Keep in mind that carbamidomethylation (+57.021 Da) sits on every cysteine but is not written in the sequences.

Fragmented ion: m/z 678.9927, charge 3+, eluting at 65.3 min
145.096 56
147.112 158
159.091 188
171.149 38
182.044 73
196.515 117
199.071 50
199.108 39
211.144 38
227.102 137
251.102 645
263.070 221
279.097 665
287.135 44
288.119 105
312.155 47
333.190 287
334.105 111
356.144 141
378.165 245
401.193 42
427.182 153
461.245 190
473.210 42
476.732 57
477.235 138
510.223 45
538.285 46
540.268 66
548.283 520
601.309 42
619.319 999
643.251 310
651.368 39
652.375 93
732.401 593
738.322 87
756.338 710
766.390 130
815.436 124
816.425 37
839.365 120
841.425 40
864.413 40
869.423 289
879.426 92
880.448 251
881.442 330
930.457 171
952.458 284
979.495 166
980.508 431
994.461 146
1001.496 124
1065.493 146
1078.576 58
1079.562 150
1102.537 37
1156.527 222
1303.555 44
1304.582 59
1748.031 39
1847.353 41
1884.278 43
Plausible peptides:
1. IPEEATDLTADM[Oxidation]IASGAWK (almost certain)
Share of listed intensity explained: 59%
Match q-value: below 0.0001
Protein: Phenylalanine--tRNA ligase alpha subunit (SMACR_09396, A0A8S8ZH54)
Location: 191-209
Measured neutral mass: 2033.956 Da
Stretches of unproven order: I1-P2, E3-A5, T6-D7, G16-A17
Assigned peaks: 147.112 is y1, 159.091 is imm. W, 199.108 is internal PE-CO, 211.144 is b2, 227.102 is internal PE, 263.070 is internal DM[Oxidation], 287.135 is internal ASGA, 288.119 is internal ATD, 333.190 is y2, 334.105 is internal ADM[Oxidation], 356.144 is internal PEE, 427.182 is internal PEEA, 461.245 is y4, 540.268 is b5, 548.283 is y5, 601.309 is y6-H2O, 619.319 is y6, 643.251 is internal PEEATD, 732.401 is y7, 738.322 is b7-H2O, 756.338 is b7, 815.436 is y8-CH4SO, 841.425 is a8, 869.423 is b8, 879.426 is y8, 952.458 is b9-H2O, 994.461 is y9, 1001.496 is y10-CH4SO, 1065.493 is y10, 1156.527 is b11, 1303.555 is b12
Looks chimeric with: DYVVNNIDYLK/2 at m/z 678.35, with 279.097 is b2, 378.165 is b3, 477.235 is b4, 538.285 is y4, 651.368 is y5

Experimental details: The sample originates from Sordaria macrospora. The sample: strain: R19027 (wild type); genotype: wild type; genome: PRJNA391581; material: mycelium; time: 7 days; medium: BMM liquid medium; method: trypsin digestion, pH 8. The peptides result from digestion with trypsin.